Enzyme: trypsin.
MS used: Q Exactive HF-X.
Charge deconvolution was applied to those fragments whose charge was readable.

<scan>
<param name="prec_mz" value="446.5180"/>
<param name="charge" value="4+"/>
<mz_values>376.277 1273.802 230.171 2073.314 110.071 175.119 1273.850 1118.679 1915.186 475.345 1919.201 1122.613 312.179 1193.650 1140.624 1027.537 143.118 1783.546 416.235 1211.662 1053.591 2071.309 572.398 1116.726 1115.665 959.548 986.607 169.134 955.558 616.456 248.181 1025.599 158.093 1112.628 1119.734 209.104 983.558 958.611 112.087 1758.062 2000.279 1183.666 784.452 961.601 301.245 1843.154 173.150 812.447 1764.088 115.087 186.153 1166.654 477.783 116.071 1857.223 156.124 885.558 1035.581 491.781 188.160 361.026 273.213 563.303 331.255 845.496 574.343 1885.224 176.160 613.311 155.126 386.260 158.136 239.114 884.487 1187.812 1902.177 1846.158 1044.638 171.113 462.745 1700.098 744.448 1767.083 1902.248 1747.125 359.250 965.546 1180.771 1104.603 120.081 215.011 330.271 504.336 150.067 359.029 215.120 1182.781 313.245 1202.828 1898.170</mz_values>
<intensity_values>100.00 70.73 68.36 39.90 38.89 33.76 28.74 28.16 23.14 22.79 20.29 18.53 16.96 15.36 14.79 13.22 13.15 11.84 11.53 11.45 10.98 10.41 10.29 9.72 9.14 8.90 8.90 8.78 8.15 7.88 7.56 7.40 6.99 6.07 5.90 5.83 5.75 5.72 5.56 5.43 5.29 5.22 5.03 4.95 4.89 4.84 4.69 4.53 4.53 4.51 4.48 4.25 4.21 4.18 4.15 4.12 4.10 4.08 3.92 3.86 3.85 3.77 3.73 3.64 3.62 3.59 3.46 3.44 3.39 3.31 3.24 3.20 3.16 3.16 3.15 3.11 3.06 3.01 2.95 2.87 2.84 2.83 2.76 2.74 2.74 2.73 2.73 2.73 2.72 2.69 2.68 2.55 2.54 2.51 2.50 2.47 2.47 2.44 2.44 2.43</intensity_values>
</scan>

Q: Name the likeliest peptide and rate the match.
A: GLSK(tmt)ETHASAPVK(tmt)
ID confidence: secure, 99%

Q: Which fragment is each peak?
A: 376.277 -> y1; 475.345 -> y2; 572.398 -> y3; 171.113 -> b2; 744.448 -> b5; 845.496 -> b6; 491.781 -> b7++; 1053.591 -> b8; 1140.624 -> b9; 1211.662 -> b10; 359.250 -> y1-NH3; 1035.581 -> b8-H2O; 1122.613 -> b9-H2O; 1193.650 -> b10-H2O; 143.118 -> a2; 1025.599 -> a8; 1112.628 -> a9; 1183.666 -> a10; 574.343 -> int(SK(tmt)E); 110.071 -> H immonium; 230.171 -> tag ion